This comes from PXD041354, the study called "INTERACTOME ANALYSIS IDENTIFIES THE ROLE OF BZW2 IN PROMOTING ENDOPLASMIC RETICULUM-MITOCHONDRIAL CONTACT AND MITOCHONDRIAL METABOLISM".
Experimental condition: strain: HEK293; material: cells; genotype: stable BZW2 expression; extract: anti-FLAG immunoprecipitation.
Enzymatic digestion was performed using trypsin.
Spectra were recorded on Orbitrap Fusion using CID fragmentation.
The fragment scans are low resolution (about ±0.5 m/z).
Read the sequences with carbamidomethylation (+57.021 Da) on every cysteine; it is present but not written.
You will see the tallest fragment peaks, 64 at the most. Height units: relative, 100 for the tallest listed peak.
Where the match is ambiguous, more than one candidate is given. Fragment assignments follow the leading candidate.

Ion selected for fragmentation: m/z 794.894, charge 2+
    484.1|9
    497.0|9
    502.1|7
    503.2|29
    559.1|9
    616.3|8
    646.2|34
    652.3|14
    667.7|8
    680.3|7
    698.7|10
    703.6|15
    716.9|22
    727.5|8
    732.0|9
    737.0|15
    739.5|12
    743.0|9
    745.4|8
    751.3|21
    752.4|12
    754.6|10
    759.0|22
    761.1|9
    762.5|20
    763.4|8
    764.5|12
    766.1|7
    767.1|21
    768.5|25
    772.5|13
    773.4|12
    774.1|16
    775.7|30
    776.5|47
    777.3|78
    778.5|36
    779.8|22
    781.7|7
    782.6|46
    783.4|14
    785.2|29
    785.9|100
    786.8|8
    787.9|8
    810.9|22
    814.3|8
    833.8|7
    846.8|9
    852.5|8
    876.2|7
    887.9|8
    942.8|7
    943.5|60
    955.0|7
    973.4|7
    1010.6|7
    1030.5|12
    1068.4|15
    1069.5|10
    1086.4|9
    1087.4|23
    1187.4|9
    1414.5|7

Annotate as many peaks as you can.
| m/z | ion |
|---|---|
| 503.2 | y4 |
| 616.3 | y5 +L |
| 943.5 | y8 +PET |
| 1030.5 | y9 +S |
| 1087.4 | y10 +G |
| 652.3 | y12(2+) +SE |
| 716.9 | y13(2+) +E |
| 502.1 | b4 |
| 559.1 | b5 +G |
| 646.2 | b6 +S |
| 973.4 | b9 +PET |
| 1086.4 | b10 +L |
| 1187.4 | b11 +T |
| 484.1 | b4-H2O |
| 1068.4 | b10-H2O |
| 785.9 | p-H2O(2+) |
| 1069.5 | b10-H2O+i |

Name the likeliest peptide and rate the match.
(carb)-LESEGSPETLTNLR (confidence 0.85)

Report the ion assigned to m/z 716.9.
The m/z 716.9 peak is y13(2+), meaning the last 13 residues (ESEGSPETLTNLR), charge 2+.

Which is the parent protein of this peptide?
Very-long-chain (3R)-3-hydroxyacyl-CoA dehydratase 3 (HACD3, Q9P035), residues 133 to 146.

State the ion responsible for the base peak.
The signal at m/z 785.9 is annotated p-H2O(2+): the whole peptide after loss of water.

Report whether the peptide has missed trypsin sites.
No missed cleavages.